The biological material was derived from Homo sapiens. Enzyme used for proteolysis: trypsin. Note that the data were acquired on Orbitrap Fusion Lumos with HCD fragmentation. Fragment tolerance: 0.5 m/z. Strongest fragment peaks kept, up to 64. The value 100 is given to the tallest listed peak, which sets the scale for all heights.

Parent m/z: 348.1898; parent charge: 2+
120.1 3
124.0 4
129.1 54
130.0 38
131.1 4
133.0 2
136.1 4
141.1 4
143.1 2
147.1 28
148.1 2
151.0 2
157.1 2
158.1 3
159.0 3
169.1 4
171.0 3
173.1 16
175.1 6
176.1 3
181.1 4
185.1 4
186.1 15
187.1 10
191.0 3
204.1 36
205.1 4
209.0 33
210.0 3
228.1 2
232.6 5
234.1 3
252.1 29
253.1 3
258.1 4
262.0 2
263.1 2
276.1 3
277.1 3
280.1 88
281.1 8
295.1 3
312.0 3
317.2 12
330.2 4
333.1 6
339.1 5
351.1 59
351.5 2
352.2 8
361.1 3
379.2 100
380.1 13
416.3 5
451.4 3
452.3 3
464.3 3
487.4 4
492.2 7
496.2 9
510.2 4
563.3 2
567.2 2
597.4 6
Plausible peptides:
- GSSFLGK (very likely, 95%)
Chemical formula: C31H50N8O10
Share of listed intensity explained: 37%
Backbone bonds with an ion: 3 of 6
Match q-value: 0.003
Protein: Sentrin-specific protease 5 (SENP5, Q96HI0)
Organism: Homo sapiens
Residues whose order the peaks leave open: G1-F4
Interpreted peaks: [(120.1, "immonium F"), (129.1, "y1-H2O"), (147.1, "y1"), (186.1, "y2-H2O"), (204.1, "y2 or a3"), (317.2, "y3"), (379.2, "b4"), (380.1, "b4 iso1"), (492.2, "b5")]